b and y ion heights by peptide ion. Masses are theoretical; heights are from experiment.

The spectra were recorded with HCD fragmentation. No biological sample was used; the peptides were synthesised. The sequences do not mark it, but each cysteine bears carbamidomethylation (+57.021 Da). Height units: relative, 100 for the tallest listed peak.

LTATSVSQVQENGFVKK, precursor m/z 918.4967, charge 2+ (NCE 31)
> 147.113 6 [y1]
> 215.139 12 [b2]
> 275.208 14 [y2]
> 286.176 3 [b3]
> 374.276 5 [y3]
> 387.224 6 [b4]
> 474.256 3 [b5]
> 521.345 4 [y4]
> 573.324 5 [b6]
> 578.366 12 [y5]
> 632.338 8 [y11^2+]
> 681.872 7 [y12^2+]
> 692.409 16 [y6]
> 725.388 9 [y13^2+]
> 775.912 14 [y14^2+]
> 788.415 3 [b8]
> 811.431 20 [y15^2+]
> 821.452 16 [y7]
> 861.955 7 [y16^2+]
> 887.483 5 [b9]
> 949.510 28 [y8]
> 1048.579 32 [y9]
> 1176.637 19 [y10]
> 1263.669 100 [y11]
> 1362.738 24 [y12]
> 1449.770 30 [y13]
> 1550.817 12 [y14]
> 1621.854 8 [y15]

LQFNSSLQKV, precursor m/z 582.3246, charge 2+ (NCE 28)
> 118.086 2 [y1]
> 242.150 39 [b2]
> 246.181 30 [y2]
> 374.240 4 [y3]
> 389.218 4 [b3]
> 487.324 3 [y4]
> 503.261 3 [b4]
> 525.783 4 [y9^2+]
> 661.388 7 [y6]
> 677.325 9 [b6]
> 775.431 13 [y7]
> 790.409 2 [b7]
> 922.499 100 [y8]
> 1046.563 2 [b9]
> 1050.558 5 [y9]

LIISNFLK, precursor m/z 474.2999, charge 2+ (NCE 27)
> 147.113 2 [y1]
> 227.175 36 [b2]
> 260.197 4 [y2]
> 340.259 1 [b3]
> 361.216 3 [y6^2+]
> 407.265 5 [y3]
> 521.308 3 [y4]
> 608.340 23 [y5]
> 721.424 100 [y6]
> 834.508 8 [y7]